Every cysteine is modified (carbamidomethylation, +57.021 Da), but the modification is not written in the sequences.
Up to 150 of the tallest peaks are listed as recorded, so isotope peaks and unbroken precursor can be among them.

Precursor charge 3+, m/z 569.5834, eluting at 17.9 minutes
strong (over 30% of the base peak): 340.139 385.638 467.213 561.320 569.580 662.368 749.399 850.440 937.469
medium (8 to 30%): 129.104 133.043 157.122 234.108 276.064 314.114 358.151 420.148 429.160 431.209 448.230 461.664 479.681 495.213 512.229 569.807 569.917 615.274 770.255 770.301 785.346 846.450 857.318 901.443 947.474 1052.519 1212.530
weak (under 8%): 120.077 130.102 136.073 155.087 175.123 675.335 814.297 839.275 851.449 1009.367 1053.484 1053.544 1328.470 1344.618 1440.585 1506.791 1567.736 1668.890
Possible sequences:
1. HGYHCDSTSTLCLR [very high]
Mods: only the fixed ones
Formula: C69H107N23O24S2
Precursor mass error: -1.0 ppm
Share of listed intensity explained: 70%
Bonds covered: 10 of 13
Order not fixed by the main ion series: G2-Y3, C12-R14
Peak annotations:
- 749.40: y6
- 385.64: b6^2
- 561.32: y4
- 937.47: y8
- 662.37: y5
- 850.44: y7
- 467.21: a4
- 340.14: b3-18
- 420.15: b7-18^2
- 429.16: b7^2
- 448.23: y3
- 1212.53: y10
- 495.21: b4
- 1052.52: y9
- 431.21: y3-17
- 479.68: b8^2
- 276.06: int(CD)
- 133.04: Imm-C(cam)
- 358.15: b3
- 785.35: y13^2
- 857.32: b7
- 770.26: b6
- 839.28: b7-18
- 851.45: y7 iso1

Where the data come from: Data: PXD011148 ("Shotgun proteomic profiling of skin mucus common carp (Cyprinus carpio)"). The sample derives from Cyprinus carpio. Mucus solubilized in urea/thiourea/CHAPS lysis buffer, sonicated; 1D SDS-PAGE, silver staining, in-gel trypsin digestion; nano-LC on a 25 cm PepMap C18 column, TripleTOF 5600+ with IDA library runs and SWATH quantification. Sample conditions: material: skin mucus; treatment: Ichthyophthirius multifiliis exposure by cohabitation; time: 1 day post-exposure; group: exposed 1 day. The proteins were cleaved with trypsin. Instrument of acquisition: TripleTOF 5600.